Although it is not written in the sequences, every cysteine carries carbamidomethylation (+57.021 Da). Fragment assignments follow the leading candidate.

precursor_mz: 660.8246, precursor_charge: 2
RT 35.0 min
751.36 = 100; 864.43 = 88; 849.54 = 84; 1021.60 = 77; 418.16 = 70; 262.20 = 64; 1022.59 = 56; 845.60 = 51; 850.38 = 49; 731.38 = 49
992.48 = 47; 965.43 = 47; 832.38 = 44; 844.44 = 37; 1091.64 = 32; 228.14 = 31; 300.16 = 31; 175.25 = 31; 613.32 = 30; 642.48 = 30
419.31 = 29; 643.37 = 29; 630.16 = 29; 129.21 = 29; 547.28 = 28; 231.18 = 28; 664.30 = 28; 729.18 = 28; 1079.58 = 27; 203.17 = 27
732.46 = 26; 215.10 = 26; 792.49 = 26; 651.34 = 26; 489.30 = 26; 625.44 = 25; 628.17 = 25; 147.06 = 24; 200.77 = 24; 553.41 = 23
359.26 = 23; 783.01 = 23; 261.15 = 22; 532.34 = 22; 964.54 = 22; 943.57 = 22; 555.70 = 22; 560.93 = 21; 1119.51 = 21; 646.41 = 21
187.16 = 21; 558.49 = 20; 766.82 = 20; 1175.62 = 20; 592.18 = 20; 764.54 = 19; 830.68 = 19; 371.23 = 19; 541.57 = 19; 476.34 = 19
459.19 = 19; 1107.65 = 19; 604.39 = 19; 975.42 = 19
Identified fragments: 147.06 (y1 +K); 418.16 (y4 +AVT); 532.34 (y5 +N); 792.49 (y7 +PY); 849.54 (y8 +G); 964.54 (y9 +D); 1021.60 (y10 +G); 625.44 (y12++ +DL); 187.16 (b2 +AD); 300.16 (b3 +L); 129.21 (y1-H2O); 231.18 (y2-NH3); 850.38 (y8 isotope); 1022.59 (y10 isotope)
ID: ADLGDGPYNAVTK [firm]
Modifications: none; Chemical formula: C57H89N15O21; Theoretical neutral mass: 1319.6357 Da; Matched intensity: 27%; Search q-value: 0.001

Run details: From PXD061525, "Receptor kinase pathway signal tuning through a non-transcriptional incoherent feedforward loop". The sample originates from Arabidopsis thaliana. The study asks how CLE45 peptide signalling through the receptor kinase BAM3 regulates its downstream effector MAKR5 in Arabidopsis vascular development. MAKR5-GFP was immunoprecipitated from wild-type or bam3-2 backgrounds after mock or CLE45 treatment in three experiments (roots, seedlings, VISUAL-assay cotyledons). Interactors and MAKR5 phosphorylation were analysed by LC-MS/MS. Recorded for this sample: treatment: CLE45 peptide; material: roots; dose: 20 nM; time: 3 h treatment; extract: anti-GFP immunoprecipitate, gel lane 15-250 kDa. Digestion protease: trypsin. Tandem mass spectra were obtained on Orbitrap Fusion. The fragment scans are low resolution (about ±0.5 m/z).